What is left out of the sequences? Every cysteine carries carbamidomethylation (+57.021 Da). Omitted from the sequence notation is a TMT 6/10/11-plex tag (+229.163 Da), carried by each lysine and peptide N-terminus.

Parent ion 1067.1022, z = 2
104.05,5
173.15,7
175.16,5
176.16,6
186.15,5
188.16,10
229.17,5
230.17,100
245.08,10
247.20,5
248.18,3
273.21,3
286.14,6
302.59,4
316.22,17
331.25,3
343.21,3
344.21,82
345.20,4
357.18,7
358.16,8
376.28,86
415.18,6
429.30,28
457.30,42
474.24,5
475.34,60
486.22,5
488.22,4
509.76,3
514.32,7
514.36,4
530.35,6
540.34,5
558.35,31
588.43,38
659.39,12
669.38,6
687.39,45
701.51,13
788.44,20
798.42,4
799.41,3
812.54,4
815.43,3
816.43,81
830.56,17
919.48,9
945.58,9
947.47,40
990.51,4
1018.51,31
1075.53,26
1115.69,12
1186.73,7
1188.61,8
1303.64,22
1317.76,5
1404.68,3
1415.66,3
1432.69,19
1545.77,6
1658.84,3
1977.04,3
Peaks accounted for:
| m/z | ion |
|---|---|
| 376.28 | y1 |
| 475.34 | y2 |
| 588.43 | y3 |
| 701.51 | y4 |
| 830.56 | y5 |
| 945.58 | y6 |
| 1115.69 | y8 |
| 1186.73 | y9 |
| 1317.76 | y10 |
| 659.39 | y10++ |
| 788.44 | y12++ |
| 344.21 | b1 |
| 457.30 | b2 |
| 558.35 | b3 |
| 687.39 | b4 |
| 816.43 | b5 |
| 947.47 | b6 |
| 1018.51 | b7 |
| 1075.53 | b8 |
| 1188.61 | b9 |
| 1303.64 | b10 |
| 1432.69 | b11 |
| 1545.77 | b12 |
| 1658.84 | b13 |
| 812.54 | y5-H2O |
| 540.34 | b3-H2O |
| 669.38 | b4-H2O |
| 798.42 | b5-H2O |
| 799.41 | b5-NH3 |
| 1415.66 | b11-NH3 |
| 316.22 | a1 |
| 429.30 | a2 |
| 530.35 | a3 |
| 919.48 | a6 |
| 990.51 | a7 |
| 1404.68 | a11 |
| 245.08 | int(DE) |
| 286.14 | int(GLD) |
| 357.18 | int(AGLD) |
| 358.16 | int(LDE) |
| 415.18 | int(GLDE) |
| 104.05 | M immonium |
| 230.17 | tag ion |
ID: NLTEEMAGLDEIIVK
Est. probability: 0.99
Chemical formula: C88[13C]8H163N19[15N]2O30S; Calculated mass: 2132.1805 Da; Intensity explained: 91%; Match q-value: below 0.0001; Protein match: Myosin-7 (Myh7, Q91Z83); Residues: 977-991; Protein's organism: Mus musculus; Observed mass: 2132.190 Da; Residues the ladder does not order: none

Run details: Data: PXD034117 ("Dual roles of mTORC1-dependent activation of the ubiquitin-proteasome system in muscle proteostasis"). The sample was obtained from Mus musculus. Sample details: material: skeletal muscle. Cleavage enzyme: trypsin. Which instrument? Q Exactive HF.